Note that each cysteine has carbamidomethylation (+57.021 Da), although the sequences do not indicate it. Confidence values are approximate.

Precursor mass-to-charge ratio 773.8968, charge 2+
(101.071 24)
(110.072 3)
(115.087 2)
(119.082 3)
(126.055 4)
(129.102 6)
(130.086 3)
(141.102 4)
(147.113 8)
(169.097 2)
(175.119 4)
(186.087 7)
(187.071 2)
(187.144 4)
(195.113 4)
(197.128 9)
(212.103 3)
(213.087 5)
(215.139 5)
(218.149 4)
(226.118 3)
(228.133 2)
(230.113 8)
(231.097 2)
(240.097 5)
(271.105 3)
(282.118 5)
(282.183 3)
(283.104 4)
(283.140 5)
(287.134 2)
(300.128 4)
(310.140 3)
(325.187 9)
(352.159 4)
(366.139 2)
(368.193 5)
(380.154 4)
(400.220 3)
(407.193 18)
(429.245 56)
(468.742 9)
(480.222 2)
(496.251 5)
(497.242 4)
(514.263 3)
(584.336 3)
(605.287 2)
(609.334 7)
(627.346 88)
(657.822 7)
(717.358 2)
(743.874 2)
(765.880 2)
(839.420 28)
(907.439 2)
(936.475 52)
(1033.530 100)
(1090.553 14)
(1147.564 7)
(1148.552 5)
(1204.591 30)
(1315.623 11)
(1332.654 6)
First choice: LTQGGGPPPDPTPGGAK
Conf.: 99%
Mods: none | Error: +0.2 ppm | Bonds covered: 12 of 16 | Precursor neutral mass: 1545.779 Da | Residues the ladder does not order: P9-D10, P11-T12, P13-G15
Fragment assignments:
(101.071 24) "immonium Q"
(110.072 3) "none"
(115.087 2) "none"
(119.082 3) "none"
(126.055 4) "none"
(129.102 6) "y1-H2O"
(130.086 3) "y1-NH3"
(141.102 4) "none"
(147.113 8) "y1"
(169.097 2) "none"
(175.119 4) "none"
(186.087 7) "internal QG"
(187.071 2) "none"
(187.144 4) "a2"
(195.113 4) "internal PP"
(197.128 9) "b2-H2O"
(212.103 3) "internal GGP"
(213.087 5) "internal PD"
(215.139 5) "b2"
(218.149 4) "y2"
(226.118 3) "none"
(228.133 2) "none"
(230.113 8) "internal TQ"
(231.097 2) "none"
(240.097 5) "none"
(271.105 3) "none"
(282.118 5) "none"
(282.183 3) "none"
(283.104 4) "none"
(283.140 5) "internal PGGA"
(287.134 2) "internal TQG"
(300.128 4) "internal QGGG"
(310.140 3) "internal PPD"
(325.187 9) "b3-H2O"
(352.159 4) "none"
(366.139 2) "none"
(368.193 5) "none"
(380.154 4) "none"
(400.220 3) "b4"
(407.193 18) "internal PPPD"
(429.245 56) "y5"
(468.742 9) "y10^2"
(480.222 2) "none"
(496.251 5) "b6-H2O"
(497.242 4) "b6-NH3"
(514.263 3) "b6"
(584.336 3) "none"
(605.287 2) "internal PPPDPT"
(609.334 7) "y7-H2O"
(627.346 88) "y7"
(657.822 7) "y15-H2O^2"
(717.358 2) "y16^2"
(743.874 2) "none"
(765.880 2) "none"
(839.420 28) "y9"
(907.439 2) "none"
(936.475 52) "y10"
(1033.530 100) "y11"
(1090.553 14) "y12"
(1147.564 7) "y13"
(1148.552 5) "none"
(1204.591 30) "y14"
(1315.623 11) "y15-NH3"
(1332.654 6) "y15"

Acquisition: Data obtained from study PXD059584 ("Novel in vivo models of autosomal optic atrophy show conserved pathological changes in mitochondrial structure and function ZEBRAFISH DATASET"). Source organism: Danio rerio. Sample details: material: larval heads. For digestion, trypsin was used. The mass spectrometer was Q Exactive. Processing: isotope clusters collapsed and converted to charge 1; other peaks left as measured.